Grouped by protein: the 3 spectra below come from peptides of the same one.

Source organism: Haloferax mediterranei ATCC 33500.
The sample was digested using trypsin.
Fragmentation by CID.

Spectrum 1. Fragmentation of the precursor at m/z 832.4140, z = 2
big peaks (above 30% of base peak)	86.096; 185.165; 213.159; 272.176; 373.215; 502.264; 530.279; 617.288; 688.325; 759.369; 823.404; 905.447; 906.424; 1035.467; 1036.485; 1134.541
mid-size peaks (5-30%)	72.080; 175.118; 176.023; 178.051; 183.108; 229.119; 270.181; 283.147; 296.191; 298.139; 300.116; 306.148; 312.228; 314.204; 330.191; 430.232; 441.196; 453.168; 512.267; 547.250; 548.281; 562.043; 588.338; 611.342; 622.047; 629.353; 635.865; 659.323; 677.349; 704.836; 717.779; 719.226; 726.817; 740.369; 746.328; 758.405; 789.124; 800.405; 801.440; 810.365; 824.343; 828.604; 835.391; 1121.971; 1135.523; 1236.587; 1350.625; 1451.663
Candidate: LVTDTVEFAADETPR
How sure: confident
Runners-up: nothing close
Peak identities:
72.080	immonium V
86.096	immonium L/I
175.118	y1
185.165	a2
213.159	b2
229.119	internal-VE
272.176	y2
296.191	b3-18
314.204	b3
373.215	y3
502.264	y4
512.267	b5-18
530.279	b5
611.342	b6-18
617.288	y5
629.353	b6
688.325	y6
740.369	b7-18
758.405	b7
759.369	y7
823.404	precursor-18^2+
905.447	b8
906.424	y8
1035.467	y9
1134.541	y10
1350.625	y12
1451.663	y13

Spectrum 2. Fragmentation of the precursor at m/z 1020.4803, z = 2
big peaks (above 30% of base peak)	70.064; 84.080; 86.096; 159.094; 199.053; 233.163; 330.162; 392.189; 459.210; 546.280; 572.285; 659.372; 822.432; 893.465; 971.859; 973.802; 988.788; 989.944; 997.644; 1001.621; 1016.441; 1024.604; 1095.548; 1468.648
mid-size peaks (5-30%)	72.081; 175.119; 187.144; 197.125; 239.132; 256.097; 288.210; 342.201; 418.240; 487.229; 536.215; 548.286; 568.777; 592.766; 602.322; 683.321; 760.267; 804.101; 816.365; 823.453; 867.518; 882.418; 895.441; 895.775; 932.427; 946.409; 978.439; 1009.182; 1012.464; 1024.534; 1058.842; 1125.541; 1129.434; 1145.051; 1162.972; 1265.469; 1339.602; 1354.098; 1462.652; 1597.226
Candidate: LTDEIEDEAMAYIEEIR
How sure: confident
Runners-up: nothing close
Peak identities:
86.096	immonium L/I
175.119	y1
187.144	a2
197.125	b2-18
330.162	b3
459.210	b4
546.280	y4
548.286	y9^2+
572.285	b5
659.372	y5
683.321	b6-18
816.365	b7
822.432	y6
893.465	y7
1016.441	b9
1024.534	y8
1095.548	y9
1339.602	y11
1468.648	y12

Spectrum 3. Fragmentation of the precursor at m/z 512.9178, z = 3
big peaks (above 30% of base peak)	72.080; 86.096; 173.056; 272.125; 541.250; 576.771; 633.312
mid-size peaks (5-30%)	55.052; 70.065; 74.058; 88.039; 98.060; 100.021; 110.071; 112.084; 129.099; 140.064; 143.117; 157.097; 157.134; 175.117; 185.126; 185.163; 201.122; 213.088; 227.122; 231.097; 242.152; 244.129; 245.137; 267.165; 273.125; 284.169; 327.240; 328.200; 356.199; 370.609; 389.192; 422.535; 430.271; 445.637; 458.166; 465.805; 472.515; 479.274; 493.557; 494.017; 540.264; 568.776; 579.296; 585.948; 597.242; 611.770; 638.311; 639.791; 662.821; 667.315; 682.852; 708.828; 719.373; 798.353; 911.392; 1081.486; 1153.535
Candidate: DGVLAGIDEGYYHK
How sure: confident
Runners-up: nothing close
Peak identities:
72.080	immonium V
86.096	immonium L/I
88.039	a1
110.071	immonium H
157.097	internal-GV
173.056	b2
242.152	internal-LAG
244.129	a3
272.125	b3
284.169	y2
541.250	y9^2+
576.771	y10^2+
633.312	y11^2+
667.315	y5
682.852	y12^2+
911.392	y7
1081.486	y9

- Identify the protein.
  Methylmalonyl-CoA mutase (sbm, I3R2X8).

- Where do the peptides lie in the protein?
  LVTDTVEFAADETPR (220-234), LTDEIEDEAMAYIEEIR (413-429), DGVLAGIDEGYYHK (438-451).

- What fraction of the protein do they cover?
  46 out of 566 residues (8%).